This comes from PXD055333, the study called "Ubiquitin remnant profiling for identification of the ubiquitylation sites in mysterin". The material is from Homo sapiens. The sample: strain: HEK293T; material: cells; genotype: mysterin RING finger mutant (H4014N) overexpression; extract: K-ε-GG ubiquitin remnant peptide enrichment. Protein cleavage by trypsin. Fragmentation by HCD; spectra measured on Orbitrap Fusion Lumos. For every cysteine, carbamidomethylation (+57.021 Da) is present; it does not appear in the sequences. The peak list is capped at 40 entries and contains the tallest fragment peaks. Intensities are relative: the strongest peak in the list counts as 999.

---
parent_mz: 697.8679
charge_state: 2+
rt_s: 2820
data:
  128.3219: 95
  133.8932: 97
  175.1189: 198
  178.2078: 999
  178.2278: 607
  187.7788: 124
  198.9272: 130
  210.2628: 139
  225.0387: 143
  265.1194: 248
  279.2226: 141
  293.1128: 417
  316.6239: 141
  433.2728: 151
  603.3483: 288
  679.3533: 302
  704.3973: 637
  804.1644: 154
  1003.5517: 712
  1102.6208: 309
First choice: EYVGK(gg)TSLVER
Confidence: 99%
Also possible: n/a
Calculated monoisotopic mass: 1393.7201 Da; Share of listed intensity explained: 47%; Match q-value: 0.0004; Protein match: Ras-related protein Rab-24 (RAB24, Q969Q5); Location: 16-26; Organism: Homo sapiens; Observed mass: 1393.721 Da
Peak assignments: 175.1189 y1; 265.1194 a2; 293.1128 b2; 603.3483 y5; 704.3973 y6; 1003.5517 y8; 1102.6208 y9